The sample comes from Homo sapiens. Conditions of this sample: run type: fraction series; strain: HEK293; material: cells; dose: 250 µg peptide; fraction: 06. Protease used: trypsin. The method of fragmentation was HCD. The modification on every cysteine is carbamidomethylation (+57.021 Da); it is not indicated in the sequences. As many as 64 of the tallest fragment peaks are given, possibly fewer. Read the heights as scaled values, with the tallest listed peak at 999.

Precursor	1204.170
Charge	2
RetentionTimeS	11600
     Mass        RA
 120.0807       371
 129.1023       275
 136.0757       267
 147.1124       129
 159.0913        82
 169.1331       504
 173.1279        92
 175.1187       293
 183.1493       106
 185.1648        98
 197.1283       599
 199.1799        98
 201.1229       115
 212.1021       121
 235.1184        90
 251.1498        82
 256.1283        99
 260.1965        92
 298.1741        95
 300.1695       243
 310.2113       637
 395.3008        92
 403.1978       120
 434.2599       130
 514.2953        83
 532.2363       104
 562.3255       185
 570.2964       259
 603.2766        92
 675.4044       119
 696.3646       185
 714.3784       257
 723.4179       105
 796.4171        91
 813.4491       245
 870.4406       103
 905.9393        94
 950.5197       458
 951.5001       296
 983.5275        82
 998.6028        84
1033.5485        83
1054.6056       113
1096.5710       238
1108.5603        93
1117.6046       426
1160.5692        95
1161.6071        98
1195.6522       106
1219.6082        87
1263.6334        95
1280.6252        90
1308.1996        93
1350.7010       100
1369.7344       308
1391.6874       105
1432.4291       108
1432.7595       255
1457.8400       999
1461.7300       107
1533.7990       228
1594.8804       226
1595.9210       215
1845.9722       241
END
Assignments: {"y1": 147.1124, "y2": 260.1965, "y4": 434.2599, "y5": 562.3255, "y6": 675.4044, "y13": 1457.8400, "y14": 1594.8804, "y19^2+": 1054.6056, "b2": 300.1695, "b4": 514.2953, "b6": 714.3784, "b7": 813.4491, "b8": 950.5197, "b10": 1161.6071, "y1-H2O": 129.1023, "b6-H2O": 696.3646, "b12-H2O": 1391.6874, "p-NH3^2+": 1195.6522, "imm. F": 120.0807, "imm. W": 159.0913}
Assignment: LWLTAEVHPNFTPILLQSSLK
Probability: 99%
Theoretical neutral mass: 2406.3311 Da
Intensity explained: 37%
Protein's organism: Homo sapiens
Neutral mass: 2406.325 Da
Order not fixed by the main ion series: L1-W2, L3-T4, A5-E6, P9-N10, F11-L15